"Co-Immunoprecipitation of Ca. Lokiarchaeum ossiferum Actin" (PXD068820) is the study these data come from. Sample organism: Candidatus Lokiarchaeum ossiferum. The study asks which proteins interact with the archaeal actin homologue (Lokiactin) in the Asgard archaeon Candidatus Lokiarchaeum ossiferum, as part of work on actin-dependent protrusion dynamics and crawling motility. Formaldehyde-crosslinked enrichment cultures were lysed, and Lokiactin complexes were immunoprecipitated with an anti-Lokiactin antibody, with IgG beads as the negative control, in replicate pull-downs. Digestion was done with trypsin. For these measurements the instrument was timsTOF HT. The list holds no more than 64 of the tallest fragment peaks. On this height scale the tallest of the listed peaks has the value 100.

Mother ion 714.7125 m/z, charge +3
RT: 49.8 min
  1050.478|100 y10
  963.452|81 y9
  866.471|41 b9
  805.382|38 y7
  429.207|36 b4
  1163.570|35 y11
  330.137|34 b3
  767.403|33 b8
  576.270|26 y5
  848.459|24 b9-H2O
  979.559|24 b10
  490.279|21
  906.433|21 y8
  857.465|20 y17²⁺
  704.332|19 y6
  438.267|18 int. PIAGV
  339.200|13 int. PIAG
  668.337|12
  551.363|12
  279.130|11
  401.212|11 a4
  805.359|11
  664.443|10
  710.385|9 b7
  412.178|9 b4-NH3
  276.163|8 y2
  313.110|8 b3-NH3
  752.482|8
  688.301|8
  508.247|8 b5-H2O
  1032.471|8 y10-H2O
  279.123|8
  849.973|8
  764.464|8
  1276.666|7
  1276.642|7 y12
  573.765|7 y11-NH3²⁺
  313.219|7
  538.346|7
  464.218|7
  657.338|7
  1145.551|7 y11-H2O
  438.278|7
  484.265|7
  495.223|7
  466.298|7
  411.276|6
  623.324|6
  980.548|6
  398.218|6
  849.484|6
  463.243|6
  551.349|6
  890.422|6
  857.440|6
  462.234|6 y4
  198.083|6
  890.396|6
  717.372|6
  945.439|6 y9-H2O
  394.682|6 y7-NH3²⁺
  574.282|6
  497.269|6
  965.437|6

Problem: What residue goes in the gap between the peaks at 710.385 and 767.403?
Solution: Spacing 57.018 -> glycine (G), residue mass 57.021.

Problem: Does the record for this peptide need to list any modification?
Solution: No, there is none to report.

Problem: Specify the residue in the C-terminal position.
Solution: Arginine, R.

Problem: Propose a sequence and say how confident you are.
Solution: SQNVPIAGVILSGTTQNADTR
Match confidence: 0.99

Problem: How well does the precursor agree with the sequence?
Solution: The computed m/z is 714.7098; the error is therefore +3.7 ppm.

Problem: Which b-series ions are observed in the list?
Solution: b3, b4, b7, b8, b9 and b10.

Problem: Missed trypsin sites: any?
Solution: Count: 0.